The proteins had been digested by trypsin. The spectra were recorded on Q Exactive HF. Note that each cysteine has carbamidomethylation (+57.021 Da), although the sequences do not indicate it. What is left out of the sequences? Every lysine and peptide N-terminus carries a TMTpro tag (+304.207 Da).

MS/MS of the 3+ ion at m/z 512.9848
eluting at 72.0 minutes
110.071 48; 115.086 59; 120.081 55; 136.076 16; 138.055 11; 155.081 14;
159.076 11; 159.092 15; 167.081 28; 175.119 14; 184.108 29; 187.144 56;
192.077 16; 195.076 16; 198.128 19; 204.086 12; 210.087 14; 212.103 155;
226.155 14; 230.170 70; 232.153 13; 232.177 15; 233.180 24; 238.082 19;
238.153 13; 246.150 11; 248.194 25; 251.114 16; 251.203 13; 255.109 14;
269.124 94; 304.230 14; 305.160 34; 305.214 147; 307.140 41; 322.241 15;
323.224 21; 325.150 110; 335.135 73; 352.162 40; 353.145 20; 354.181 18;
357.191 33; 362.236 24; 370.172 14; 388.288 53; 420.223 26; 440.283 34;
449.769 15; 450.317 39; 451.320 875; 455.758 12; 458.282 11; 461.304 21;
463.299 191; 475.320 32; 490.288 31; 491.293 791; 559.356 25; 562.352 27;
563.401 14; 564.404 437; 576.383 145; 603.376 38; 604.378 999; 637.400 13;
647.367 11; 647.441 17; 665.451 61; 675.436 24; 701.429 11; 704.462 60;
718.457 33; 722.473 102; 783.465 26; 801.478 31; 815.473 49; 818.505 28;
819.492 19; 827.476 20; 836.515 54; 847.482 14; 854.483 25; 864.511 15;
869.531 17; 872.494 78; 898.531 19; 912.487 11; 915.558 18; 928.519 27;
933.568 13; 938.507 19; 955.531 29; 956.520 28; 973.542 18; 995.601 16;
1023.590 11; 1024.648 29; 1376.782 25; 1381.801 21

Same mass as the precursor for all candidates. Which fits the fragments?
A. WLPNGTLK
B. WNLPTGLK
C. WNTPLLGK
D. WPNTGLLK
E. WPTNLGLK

Choose A, WLPNGTLK.

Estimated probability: 0.99
Assignments: 159.076 internal GT | 159.092 imm W | 184.108 internal PN-CO | 212.103 internal PN | 269.124 internal PNG | 305.214 whole tag | 370.172 internal PNGT | 451.320 y1 | 458.282 y6-H2O++ | 463.299 a1 | 491.293 b1 | 564.404 y2 | 576.383 a2 | 604.378 b2 | 647.441 y3-H2O | 665.451 y3 | 701.429 b3 | 704.462 y4-H2O | 722.473 y4 | 815.473 b4 | 818.505 y5-H2O | 819.492 y5-NH3 | 836.515 y5 | 854.483 b5-H2O | 872.494 b5 | 915.558 y6-H2O | 933.568 y6 | 955.531 b6-H2O | 956.520 b6-NH3 | 973.542 b6